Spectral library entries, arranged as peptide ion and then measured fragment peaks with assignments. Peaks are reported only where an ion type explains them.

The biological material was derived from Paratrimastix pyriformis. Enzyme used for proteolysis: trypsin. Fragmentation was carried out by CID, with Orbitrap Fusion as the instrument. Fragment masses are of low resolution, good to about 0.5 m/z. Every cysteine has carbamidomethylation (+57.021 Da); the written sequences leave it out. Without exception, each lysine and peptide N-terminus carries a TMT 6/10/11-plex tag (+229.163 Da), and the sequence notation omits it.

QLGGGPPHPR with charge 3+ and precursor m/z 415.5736
[175.19, 42] y1
[264.75, 235] b3^2+
[272.25, 439] y2
[293.36, 293] b4^2+ or y5-18^2+
[302.24, 693] y5^2+
[321.79, 117] b5^2+
[330.76, 116] y6^2+
[358.25, 132] b1
[359.18, 162] y7^2+
[370.37, 87] b6^2+
[388.04, 119] y8^2+
[409.56, 406] precursor-18^3+
[471.28, 96] b2
[487.41, 486] b8^2+
[506.31, 999] y4
[507.45, 146] y4 iso1
[528.32, 119] b3
[529.25, 20] b3 iso1
[535.89, 27] b9^2+
[585.39, 134] b4
[586.41, 24] b4 iso1
[603.31, 199] y5
[604.39, 37] y5 iso1
[642.38, 910] b5
[643.38, 161] b5 iso1
[660.30, 37] y6
[717.46, 59] y7
[774.44, 24] y8
Confidence in the match: near certain

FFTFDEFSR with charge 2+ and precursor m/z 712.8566
[245.20, 22] y2-17
[262.22, 11] y2
[349.28, 72] a1
[377.29, 131] b1
[392.22, 30] y3-17
[409.30, 201] y3
[496.32, 25] a2
[520.29, 79] y4-18
[524.25, 94] b2
[538.21, 802] y4
[539.08, 96] y4 iso1
[625.33, 87] b3
[653.26, 33] y5
[703.77, 226] precursor-18^2+
[772.44, 55] b4
[800.35, 60] y6
[887.62, 999] b5
[901.47, 110] y7
[988.58, 28] a6
[1016.66, 354] b6
[1048.59, 243] y8
[1163.70, 106] b7
[1250.74, 74] b8
Confidence in the match: near certain

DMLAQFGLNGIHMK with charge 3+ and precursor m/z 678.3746
[322.80, 362] y3^2+
[345.26, 50] b1
[376.32, 359] y1
[379.37, 52] y4^2+
[407.82, 103] y5^2+
[464.78, 98] y6^2+
[476.27, 41] b2
[496.78, 131] b7^2+
[507.30, 671] y2
[508.36, 43] y2 iso1
[589.31, 129] b3
[601.48, 31] b9-18^2+
[623.41, 80] y9^2+
[638.90, 830] b10^2+
[644.34, 999] y3
[645.45, 135] y3 iso1
[660.38, 168] b4
[672.68, 429] precursor-18^3+
[723.01, 51] y11^2+
[755.16, 135] b12-18^2+
[757.46, 64] y4
[764.03, 500] b12^2+
[788.56, 375] b5
[814.70, 238] y5
[829.51, 157] b13^2+
[845.03, 51] y13^2+
[928.67, 171] y6
[935.60, 171] b6
[992.67, 244] b7
[1098.85, 53] y8
[1105.80, 142] b8
[1219.79, 60] b9
[1276.82, 140] b10
[1389.90, 190] b11
[1390.97, 30] b11 iso1
Confidence in the match: near certain